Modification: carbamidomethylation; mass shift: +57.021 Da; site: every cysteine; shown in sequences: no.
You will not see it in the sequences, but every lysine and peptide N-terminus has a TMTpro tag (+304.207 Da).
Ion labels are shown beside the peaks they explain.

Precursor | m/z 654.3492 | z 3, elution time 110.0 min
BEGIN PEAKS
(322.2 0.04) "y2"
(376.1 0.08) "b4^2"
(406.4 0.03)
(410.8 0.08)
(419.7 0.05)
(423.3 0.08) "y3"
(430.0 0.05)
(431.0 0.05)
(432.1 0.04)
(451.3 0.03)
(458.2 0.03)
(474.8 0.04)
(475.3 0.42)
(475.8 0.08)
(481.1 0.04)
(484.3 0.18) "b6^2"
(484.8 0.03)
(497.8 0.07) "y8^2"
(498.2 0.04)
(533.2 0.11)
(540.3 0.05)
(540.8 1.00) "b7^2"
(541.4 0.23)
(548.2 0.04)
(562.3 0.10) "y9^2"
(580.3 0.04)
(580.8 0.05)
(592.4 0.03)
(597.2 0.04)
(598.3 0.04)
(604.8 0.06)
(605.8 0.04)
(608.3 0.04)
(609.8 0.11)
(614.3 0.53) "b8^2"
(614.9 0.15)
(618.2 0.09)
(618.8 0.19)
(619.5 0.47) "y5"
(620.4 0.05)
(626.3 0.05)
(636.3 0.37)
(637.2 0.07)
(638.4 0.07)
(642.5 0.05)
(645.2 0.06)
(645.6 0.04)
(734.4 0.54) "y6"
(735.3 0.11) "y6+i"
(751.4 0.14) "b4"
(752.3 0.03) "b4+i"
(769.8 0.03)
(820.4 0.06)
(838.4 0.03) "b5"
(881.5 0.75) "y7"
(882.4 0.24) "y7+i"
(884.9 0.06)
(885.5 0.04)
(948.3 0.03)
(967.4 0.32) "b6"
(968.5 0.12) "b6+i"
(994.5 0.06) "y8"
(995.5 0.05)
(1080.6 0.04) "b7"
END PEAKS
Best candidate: FDALSELFDPVTFR - 99%
Modifications: only the fixed ones; Monoisotopic mass: 1960.0267 Da; Precursor mass error: -0.5 ppm; Matched intensity: 60%; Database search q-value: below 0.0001; Source protein: Putative methyltransferase (KY5_7899, A0A291QN09); Residues: 27-40; Taxon: Streptomyces formicae; Precursor neutral mass: 1960.026 Da; Stretches of unproven order: F1-L4, P10-V11, F13-R14

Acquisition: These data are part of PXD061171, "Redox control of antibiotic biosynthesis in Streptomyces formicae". Taxon: Streptomyces formicae. Proteins were subjected to digestion with trypsin. Fragment spectra were generated by CID and measured on Orbitrap Eclipse. Expect fragment mass errors of up to 0.5 m/z.